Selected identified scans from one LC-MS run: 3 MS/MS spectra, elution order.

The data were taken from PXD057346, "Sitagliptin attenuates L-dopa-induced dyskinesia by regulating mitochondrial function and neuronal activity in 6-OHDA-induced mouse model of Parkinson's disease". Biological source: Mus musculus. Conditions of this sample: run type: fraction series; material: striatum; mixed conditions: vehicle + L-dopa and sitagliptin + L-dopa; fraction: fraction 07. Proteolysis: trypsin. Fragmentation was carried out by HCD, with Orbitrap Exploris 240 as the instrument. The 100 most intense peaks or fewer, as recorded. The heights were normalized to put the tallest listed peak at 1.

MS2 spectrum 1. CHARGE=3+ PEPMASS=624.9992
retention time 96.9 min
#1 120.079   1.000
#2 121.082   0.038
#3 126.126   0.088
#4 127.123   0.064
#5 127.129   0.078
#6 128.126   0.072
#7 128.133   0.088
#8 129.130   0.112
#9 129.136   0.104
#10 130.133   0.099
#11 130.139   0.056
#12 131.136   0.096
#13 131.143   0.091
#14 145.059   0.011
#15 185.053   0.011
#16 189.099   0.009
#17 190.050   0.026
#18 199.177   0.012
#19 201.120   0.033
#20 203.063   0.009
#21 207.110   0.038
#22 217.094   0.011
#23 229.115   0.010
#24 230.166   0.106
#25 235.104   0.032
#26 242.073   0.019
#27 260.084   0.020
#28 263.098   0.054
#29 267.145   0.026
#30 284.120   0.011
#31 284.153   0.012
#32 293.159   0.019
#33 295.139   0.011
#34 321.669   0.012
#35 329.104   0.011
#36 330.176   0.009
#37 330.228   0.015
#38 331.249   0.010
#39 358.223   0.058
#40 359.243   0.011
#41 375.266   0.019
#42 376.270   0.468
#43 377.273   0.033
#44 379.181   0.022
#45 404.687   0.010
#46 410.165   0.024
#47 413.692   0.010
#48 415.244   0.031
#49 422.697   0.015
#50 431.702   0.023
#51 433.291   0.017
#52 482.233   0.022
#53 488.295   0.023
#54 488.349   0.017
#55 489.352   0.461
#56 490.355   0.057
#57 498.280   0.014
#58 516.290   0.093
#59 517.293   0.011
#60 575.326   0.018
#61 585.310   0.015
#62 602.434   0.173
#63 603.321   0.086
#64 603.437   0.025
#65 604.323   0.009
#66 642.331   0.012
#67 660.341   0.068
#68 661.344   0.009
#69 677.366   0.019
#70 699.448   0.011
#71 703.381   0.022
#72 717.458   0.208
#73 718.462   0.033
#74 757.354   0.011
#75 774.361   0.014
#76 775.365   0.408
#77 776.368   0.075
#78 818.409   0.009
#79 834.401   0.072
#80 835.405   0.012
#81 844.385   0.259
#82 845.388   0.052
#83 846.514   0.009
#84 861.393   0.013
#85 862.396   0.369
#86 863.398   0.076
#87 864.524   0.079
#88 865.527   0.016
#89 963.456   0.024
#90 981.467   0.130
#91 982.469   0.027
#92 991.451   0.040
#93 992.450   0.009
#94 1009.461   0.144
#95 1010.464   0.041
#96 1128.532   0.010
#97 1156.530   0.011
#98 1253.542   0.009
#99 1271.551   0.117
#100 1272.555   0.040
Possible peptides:
* (+229.16)-QGTSGDSFFDLLK(+229.16) (very high, 99%)
Precursor error: -14.8 ppm; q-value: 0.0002; Protein match: Signal-induced proliferation-associated 1-like protein 1 (Sipa1l1, Q8C0T5); Order not shown by the fragments: none
Annotated peaks:
  120.079 imm F
  376.270 y1
  489.352 y2
  775.365 b6
  862.396 b7
  844.385 b7-H2O
  717.458 y4
  602.434 y3
  1009.461 b8
  981.467 a8
  1271.551 b10
  129.130 reporter ion
  230.166 intact tag
  129.136 reporter ion
  130.133 reporter ion
  131.136 reporter ion
  516.290 b3
  131.143 reporter ion
  126.126 reporter ion
  128.133 reporter ion
  603.321 b4
  864.524 y5
  127.129 reporter ion
  863.398 b7 13C
  776.368 b6 13C
  834.401 a7
  128.126 reporter ion
  660.341 b5
  127.123 reporter ion
  358.223 b1
  490.355 y2 13C
  130.139 reporter ion
  263.098 int FD
  845.388 b7-H2O 13C
  1010.464 b8 13C
  1272.555 b10 13C
  991.451 b8-H2O
  121.082 imm F 13C
  207.110 int SF-CO
  377.273 y1 13C
  718.462 y4 13C
  201.120 int DL-CO
  235.104 int SF
  415.244 b2
  982.469 a8 13C
  267.145 int FF-CO
  603.437 y3 13C
  410.165 int FFD
  488.295 a3
  260.084 int SGD
  242.073 int SGD-H2O
  575.326 a4
  865.527 y5 13C
  585.310 b4-H2O
  330.228 a1
  498.280 b3-H2O
  642.331 b5-H2O
  835.405 a7 13C
  699.448 y4-H2O
  517.293 b3 13C
  185.053 int DS-H2O
  295.139 int FF
  1156.530 b9
  145.059 int SG
  757.354 b6-H2O
  359.243 y1-NH3
  217.094 int SF-H2O
  1128.532 a9
  229.115 int DL
  1253.542 b10-H2O
  661.344 b5 13C
  992.450 b8-H2O 13C
  604.323 b4 13C
  846.514 y5-H2O
  203.063 int DS

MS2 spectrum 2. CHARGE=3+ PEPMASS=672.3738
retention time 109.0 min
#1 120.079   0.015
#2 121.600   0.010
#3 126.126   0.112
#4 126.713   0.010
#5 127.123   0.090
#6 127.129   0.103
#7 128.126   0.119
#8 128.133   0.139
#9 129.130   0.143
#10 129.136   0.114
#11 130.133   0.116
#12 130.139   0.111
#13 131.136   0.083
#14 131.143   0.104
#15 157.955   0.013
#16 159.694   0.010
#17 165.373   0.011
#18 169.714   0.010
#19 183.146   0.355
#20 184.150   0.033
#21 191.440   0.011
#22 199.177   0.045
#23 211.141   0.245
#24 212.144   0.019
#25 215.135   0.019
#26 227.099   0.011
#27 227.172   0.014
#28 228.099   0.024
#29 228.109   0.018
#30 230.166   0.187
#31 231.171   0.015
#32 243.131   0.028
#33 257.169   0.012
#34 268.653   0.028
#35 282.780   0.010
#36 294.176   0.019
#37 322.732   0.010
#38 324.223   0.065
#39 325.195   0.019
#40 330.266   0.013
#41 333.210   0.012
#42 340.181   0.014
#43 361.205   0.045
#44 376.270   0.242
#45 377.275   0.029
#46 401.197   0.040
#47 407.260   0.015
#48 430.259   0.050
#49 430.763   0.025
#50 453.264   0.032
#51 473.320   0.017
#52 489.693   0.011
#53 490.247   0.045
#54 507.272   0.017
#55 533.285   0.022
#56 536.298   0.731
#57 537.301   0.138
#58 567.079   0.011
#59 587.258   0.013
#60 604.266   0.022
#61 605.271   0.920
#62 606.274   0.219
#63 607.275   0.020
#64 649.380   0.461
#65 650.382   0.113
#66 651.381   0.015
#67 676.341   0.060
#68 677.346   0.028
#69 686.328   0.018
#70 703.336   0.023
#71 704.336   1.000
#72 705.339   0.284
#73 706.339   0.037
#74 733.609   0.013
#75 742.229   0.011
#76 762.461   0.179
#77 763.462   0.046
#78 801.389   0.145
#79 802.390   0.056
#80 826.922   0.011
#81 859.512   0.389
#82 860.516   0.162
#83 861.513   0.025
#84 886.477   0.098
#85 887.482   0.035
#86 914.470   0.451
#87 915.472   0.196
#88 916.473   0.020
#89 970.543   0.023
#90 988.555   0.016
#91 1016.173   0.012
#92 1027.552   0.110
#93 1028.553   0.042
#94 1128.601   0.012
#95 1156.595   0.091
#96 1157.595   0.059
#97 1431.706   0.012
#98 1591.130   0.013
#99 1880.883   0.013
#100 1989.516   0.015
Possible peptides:
* (+229.16)-MEDVPLLEPLIC(+57.02)K(+229.16) (very high, 99%)
Precursor error: -12.5 ppm; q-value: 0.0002; Order not shown by the fragments: none
Annotated peaks:
  704.336 b4
  605.271 b3
  536.298 y2
  649.380 y3
  914.470 b6
  859.512 y5
  183.146 int PL-CO
  705.339 b4 13C
  211.141 int PL
  376.270 y1
  606.274 b3 13C
  915.472 b6 13C
  230.166 intact tag
  762.461 y4
  860.516 y5 13C
  801.389 b5
  129.130 reporter ion
  128.133 reporter ion
  537.301 y2 13C
  128.126 reporter ion
  130.133 reporter ion
  129.136 reporter ion
  650.382 y3 13C
  126.126 reporter ion
  130.139 reporter ion
  1027.552 b7
  131.143 reporter ion
  127.129 reporter ion
  886.477 a6
  1156.595 b8
  127.123 reporter ion
  131.136 reporter ion
  324.223 int PLL
  676.341 a4
  1157.595 b8 13C
  802.390 b5 13C
  430.259 y5++
  763.462 y4 13C
  361.205 b1
  490.247 b2
  199.177 int LL-CO
  1028.553 b7 13C
  706.339 b4 13C2
  887.482 a6 13C
  184.150 int PL-CO 13C
  453.264 int PLLE
  377.275 y1 13C
  677.346 a4 13C
  243.131 int LE
  268.653 y2++
  861.513 y5 13C2
  430.763 y5++ 13C
  970.543 y6-H2O
  916.473 b6 13C2
  607.275 b3 13C2
  212.144 int PL 13C
  215.135 int LE-CO
  325.195 y3++
  686.328 b4-H2O
  988.555 y6
  651.381 y3 13C2
  231.171 intact tag 13C
  340.181 int LEP
  227.172 int LL
  587.258 b3-H2O
  333.210 a1
  1128.601 a8
  227.099 int EP

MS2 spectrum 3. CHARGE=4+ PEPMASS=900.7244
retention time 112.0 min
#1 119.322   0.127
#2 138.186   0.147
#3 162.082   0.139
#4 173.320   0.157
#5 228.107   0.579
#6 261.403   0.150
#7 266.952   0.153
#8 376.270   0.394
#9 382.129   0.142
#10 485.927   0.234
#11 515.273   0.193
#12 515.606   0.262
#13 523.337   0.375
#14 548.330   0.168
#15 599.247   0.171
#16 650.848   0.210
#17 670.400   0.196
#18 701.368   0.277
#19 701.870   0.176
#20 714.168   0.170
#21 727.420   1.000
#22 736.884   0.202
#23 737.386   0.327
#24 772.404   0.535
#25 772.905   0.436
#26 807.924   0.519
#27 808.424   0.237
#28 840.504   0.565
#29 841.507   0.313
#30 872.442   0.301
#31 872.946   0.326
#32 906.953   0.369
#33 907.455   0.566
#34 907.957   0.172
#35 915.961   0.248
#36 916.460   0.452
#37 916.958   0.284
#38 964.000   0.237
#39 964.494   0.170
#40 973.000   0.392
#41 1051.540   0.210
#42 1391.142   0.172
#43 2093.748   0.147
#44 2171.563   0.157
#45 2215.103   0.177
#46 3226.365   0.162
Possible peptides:
* (+229.16)-RTGPAATTLSDTAAAESLVDSSEVTVIGFFK(+229.16) (high, 90%)
Precursor error: -12.5 ppm; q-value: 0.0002; Protein match: Protein disulfide-isomerase (P4hb, P09103); Order not shown by the fragments: R1-D11, L18-V26
Annotated peaks:
  727.420 y4
  907.455 b17-H2O++ 13C
  840.504 y5
  772.404 b14++
  807.924 b15++
  916.460 b17++ 13C
  772.905 b14++ 13C
  376.270 y1
  523.337 y2
  906.953 b17-H2O++
  737.386 b13++ 13C
  872.946 b16++ 13C
  841.507 y5 13C
  872.442 b16++
  916.958 b17++ 13C2
  701.368 b12++
  915.961 b17++
  808.424 b15++ 13C
  650.848 b11++
  736.884 b13++
  670.400 y3
  701.870 b12++ 13C
  907.957 b17-H2O++ 13C2